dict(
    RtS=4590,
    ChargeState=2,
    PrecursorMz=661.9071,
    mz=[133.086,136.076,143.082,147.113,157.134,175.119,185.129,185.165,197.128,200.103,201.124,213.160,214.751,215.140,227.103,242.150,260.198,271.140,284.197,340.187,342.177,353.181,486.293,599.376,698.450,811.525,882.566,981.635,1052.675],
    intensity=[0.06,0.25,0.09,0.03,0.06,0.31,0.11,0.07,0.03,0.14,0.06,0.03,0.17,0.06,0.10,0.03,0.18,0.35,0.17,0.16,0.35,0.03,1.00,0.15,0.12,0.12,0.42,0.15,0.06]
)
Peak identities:
147.113,y1+ +K
260.198,y2+ +L
486.293,y4+ +PE
599.376,y5+ +I
698.450,y6+ +V
811.525,y7+ +L
882.566,y8+ +A
981.635,y9+ +V
1052.675,y10+ +A
143.082,b2+ +AA
271.140,b3+ +Q
342.177,b4+ +A
157.134,AL-CO internal
185.129,AL internal
185.165,LV-CO internal
200.103,AQ internal
213.160,LV internal
227.103,PE internal
242.150,AVA internal
284.197,VAL internal
340.187,IPE internal
First choice: AAQAVALVIPELK, 99%
PTMs: none
Mass error: +2.0 ppm
Intensity explained: 80%
Observed mass: 1321.800 Da
Stretches of unproven order: P10-E11

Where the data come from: Sample conditions: organism: Homo sapiens (ancient); material: dental calculus; extract: demineralized, SP3 protein extraction. The enzyme used for digestion was trypsin. Analysis was carried out on Q Exactive.